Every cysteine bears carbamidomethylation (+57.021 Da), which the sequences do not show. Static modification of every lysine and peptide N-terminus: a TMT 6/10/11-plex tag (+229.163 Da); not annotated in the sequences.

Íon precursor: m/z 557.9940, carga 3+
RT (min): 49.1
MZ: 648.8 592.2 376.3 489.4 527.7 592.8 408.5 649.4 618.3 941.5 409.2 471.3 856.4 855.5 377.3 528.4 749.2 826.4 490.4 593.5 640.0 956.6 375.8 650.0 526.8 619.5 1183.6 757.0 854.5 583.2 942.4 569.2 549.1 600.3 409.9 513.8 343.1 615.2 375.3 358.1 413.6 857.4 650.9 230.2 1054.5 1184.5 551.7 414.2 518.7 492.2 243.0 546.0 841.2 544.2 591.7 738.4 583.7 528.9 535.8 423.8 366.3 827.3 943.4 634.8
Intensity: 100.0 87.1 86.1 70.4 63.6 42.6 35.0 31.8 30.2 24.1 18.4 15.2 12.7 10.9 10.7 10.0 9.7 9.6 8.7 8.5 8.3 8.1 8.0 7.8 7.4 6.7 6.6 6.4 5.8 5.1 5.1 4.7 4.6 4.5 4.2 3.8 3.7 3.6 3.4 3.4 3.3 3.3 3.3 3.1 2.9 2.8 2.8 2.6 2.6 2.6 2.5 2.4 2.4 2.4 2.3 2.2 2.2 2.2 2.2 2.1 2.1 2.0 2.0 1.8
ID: LPEAGEDLELK 99%
PTMs: only the fixed ones | Calculated mass: 1670.9496 Da | Precursor error: +6.3 ppm | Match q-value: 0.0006 | Protein: tRNA-modifying protein YgfZ (ygfZ, Q8XD41) | Location: 258-268 | Precursor neutral mass: 1670.960 Da
Peak annotations: 343.1 [b1], 366.3 [y4^2], 376.3 [y1], 377.3 [y1 13C], 423.8 [y5^2], 471.3 [b7^2 or y2-H2O], 489.4 [y2], 490.4 [y2 13C], 527.7 [b8^2], 569.2 [b3], 592.2 [b9^2], 618.3 [y3], 640.0 [b10-H2O^2 or b4], 648.8 [b10^2], 826.4 [b6], 827.3 [b6 13C], 941.5 [b7], 942.4 [b7 13C], 1054.5 [b8], 1183.6 [b9], 1184.5 [b9 13C]

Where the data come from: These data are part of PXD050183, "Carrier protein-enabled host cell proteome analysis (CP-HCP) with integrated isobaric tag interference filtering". Species sampled: Escherichia coli. DH5-alpha E. coli grown in LB, lysed, trypsin-digested, TMT-labelled and multiplexed with varying carrier proteome and BSA; analysed on Orbitrap Fusion by data-dependent MS2 or SPS-MS3 with real-time search. Sample conditions: strain: DH5-alpha; material: cell lysate digest; medium: LB broth. Digested with trypsin. Spectra were acquired by CID fragmentation; the instrument was Orbitrap Fusion. Low-resolution MS/MS; allow 0.5 m/z on fragment masses.